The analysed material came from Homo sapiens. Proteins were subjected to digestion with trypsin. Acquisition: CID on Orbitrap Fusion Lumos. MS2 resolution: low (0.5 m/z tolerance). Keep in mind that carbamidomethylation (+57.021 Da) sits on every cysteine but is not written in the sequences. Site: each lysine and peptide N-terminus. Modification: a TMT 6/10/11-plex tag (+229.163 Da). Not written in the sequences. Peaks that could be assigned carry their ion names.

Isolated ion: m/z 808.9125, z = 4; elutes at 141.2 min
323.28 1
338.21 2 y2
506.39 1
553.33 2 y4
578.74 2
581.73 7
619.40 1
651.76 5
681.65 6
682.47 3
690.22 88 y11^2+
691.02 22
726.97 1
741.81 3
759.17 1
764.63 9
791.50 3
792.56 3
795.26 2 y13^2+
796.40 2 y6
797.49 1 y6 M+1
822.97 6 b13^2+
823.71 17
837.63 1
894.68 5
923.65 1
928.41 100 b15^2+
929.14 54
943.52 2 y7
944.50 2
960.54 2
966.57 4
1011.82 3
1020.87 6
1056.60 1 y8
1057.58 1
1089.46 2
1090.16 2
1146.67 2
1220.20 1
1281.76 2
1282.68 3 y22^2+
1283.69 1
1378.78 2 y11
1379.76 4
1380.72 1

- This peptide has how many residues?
  The peptide has 26 residues.

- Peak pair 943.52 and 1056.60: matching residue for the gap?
  Spacing 113.08 -> leucine or isoleucine (L/I), residue mass 113.08.

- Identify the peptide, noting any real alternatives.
  ENVPENSRPATGYPLPPQIFNESQYR
Estimated probability: 0.99
Other candidates: -

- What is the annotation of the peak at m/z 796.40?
  Ion: y6. m/z: 796.40. Corresponds to the last 6 residues (NESQYR), charge 1+.

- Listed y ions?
  y2, y4, y6, y7, y8, y11, y13 and y22.

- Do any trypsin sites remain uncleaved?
  Missed cleavages: none.